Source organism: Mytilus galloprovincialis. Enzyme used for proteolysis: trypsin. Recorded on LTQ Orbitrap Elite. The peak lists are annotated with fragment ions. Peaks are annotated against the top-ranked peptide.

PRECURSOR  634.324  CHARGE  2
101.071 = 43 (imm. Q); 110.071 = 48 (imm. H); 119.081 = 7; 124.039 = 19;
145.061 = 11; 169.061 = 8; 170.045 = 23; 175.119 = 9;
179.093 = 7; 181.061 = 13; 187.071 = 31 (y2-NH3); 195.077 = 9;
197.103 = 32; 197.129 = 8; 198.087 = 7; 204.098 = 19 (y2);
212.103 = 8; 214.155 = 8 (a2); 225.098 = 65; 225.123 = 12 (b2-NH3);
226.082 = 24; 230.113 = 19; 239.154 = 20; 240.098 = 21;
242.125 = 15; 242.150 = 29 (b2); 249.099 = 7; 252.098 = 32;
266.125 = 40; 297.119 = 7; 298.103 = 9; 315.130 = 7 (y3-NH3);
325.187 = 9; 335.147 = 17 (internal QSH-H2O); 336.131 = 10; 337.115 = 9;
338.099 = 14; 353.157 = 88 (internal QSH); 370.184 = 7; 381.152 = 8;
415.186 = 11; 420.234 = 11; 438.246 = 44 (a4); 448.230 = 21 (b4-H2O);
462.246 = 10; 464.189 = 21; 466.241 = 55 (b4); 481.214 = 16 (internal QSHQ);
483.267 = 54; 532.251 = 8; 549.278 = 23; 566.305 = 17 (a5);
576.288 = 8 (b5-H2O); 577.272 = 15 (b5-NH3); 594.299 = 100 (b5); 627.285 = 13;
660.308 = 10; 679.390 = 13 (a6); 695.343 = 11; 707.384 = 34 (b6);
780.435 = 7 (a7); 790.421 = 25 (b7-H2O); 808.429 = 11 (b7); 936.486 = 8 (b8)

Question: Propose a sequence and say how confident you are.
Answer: LQSHQITQQNA, near certain, 99%

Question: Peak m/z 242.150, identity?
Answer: The ion at m/z 242.150 is b2, corresponding to the first 2 residues (LQ), charge 1+.